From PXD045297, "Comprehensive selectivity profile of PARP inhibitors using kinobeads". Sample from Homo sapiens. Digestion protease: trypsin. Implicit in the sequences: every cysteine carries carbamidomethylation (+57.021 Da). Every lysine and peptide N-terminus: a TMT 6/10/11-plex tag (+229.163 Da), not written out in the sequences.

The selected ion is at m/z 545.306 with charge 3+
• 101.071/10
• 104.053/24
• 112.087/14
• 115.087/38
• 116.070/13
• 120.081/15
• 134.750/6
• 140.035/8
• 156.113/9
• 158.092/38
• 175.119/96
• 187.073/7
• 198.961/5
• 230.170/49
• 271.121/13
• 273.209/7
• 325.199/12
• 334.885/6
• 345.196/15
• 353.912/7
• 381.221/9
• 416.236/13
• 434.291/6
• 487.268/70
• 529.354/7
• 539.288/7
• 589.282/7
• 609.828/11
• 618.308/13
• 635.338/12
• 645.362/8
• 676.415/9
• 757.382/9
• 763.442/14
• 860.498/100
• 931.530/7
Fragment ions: 860.498 y7 | 175.119 y1 | 487.268 b3 | 230.170 cleaved tag | 158.092 y1-NH3 | 104.053 M immonium | 345.196 b1 | 120.081 F immonium | 763.442 y6 | 112.087 R-NH3 immonium | 416.236 b2 | 618.308 b4 | 609.828 b9++ | 101.071 Q immonium | 757.382 b5-NH3 | 676.415 y5 | 645.362 y11++ | 529.354 y4
Best match: DAAMRPSFLQLR - 0.99
Mods: only the fixed ones; Elemental formula: C69[13C]4H121N20[15N]O19S; Calculated monoisotopic mass: 1632.8973 Da; Backbone bonds with an ion: 10 of 11; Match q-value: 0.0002; Protein match: Tyrosine-protein kinase CSK (CSK, P41240); Position in protein: 426-437; Precursor neutral mass: 1632.896 Da; Specificity: one end was not made by the enzyme